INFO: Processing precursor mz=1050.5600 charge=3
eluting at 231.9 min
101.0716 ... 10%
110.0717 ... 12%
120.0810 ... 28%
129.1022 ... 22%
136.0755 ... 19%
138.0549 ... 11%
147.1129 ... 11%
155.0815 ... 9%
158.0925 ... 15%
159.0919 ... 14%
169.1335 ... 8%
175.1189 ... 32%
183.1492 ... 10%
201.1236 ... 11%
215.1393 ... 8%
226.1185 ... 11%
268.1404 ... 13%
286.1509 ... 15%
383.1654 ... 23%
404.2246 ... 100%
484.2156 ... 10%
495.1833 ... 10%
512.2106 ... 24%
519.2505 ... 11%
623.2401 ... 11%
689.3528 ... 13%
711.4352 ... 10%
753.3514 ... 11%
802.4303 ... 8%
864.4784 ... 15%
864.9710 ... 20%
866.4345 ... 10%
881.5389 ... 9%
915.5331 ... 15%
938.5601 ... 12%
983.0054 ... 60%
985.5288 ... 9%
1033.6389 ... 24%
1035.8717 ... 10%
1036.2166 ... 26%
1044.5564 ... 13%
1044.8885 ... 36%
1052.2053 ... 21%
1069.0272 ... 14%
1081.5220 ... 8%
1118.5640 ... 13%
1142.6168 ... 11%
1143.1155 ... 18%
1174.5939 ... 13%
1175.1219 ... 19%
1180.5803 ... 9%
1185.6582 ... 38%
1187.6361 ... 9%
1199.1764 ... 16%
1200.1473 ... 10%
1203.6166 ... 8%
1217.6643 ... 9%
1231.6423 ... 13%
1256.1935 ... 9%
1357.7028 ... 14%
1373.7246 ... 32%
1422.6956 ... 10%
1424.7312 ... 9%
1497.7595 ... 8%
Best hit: [-17.0265]-QRDEQLLTNVLETLRGDGNVLIAVDTAGR (confidence 0.99)
PTMs: cyclisation to pyroglutamate on the N-terminus
Theoretical neutral mass: 3148.6477 Da
Mass error: +3.3 ppm
Bond coverage: 16 of 28
Fragment annotation:
101.0716 ... 10% imm Q
110.0717 ... 12% ?
120.0810 ... 28% ?
129.1022 ... 22% ?
136.0755 ... 19% ?
138.0549 ... 11% ?
147.1129 ... 11% ?
155.0815 ... 9% ?
158.0925 ... 15% y1-17
159.0919 ... 14% ?
169.1335 ... 8% ?
175.1189 ... 32% y1
183.1492 ... 10% ?
201.1236 ... 11% ?
215.1393 ... 8% int LT
226.1185 ... 11% ?
268.1404 ... 13% b2
286.1509 ... 15% y3-17
383.1654 ... 23% b3
404.2246 ... 100% y4
484.2156 ... 10% a4
495.1833 ... 10% b4-17
512.2106 ... 24% b4
519.2505 ... 11% y5
623.2401 ... 11% b5-17
689.3528 ... 13% y7
711.4352 ... 10% ?
753.3514 ... 11% b6
802.4303 ... 8% y8
864.4784 ... 15% y17^2
864.9710 ... 20% ?
866.4345 ... 10% b7
881.5389 ... 9% ?
915.5331 ... 15% y9
938.5601 ... 12% ?
983.0054 ... 60% b17^2
985.5288 ... 9% y19^2
1033.6389 ... 24% ?
1035.8717 ... 10% ?
1036.2166 ... 26% ?
1044.5564 ... 13% precursor-18^3
1044.8885 ... 36% precursor-17^3
1052.2053 ... 21% ?
1069.0272 ... 14% ?
1081.5220 ... 8% b9
1118.5640 ... 13% ?
1142.6168 ... 11% y22^2
1143.1155 ... 18% y22^2+i
1174.5939 ... 13% b21^2
1175.1219 ... 19% ?
1180.5803 ... 9% b10
1185.6582 ... 38% y12
1187.6361 ... 9% ?
1199.1764 ... 16% y23^2
1200.1473 ... 10% ?
1203.6166 ... 8% ?
1217.6643 ... 9% ?
1231.6423 ... 13% ?
1256.1935 ... 9% ?
1357.7028 ... 14% y14
1373.7246 ... 32% b25^2
1422.6956 ... 10% b12
1424.7312 ... 9% ?
1497.7595 ... 8% ?

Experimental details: Sample source (organism): Homo sapiens. Sample details: material: peripheral blood mononuclear cells; treatment: untreated control; extract: nuclear proteins; method: Q Exactive LC-MS/MS. The digest was prepared with trypsin. Frag. method: HCD.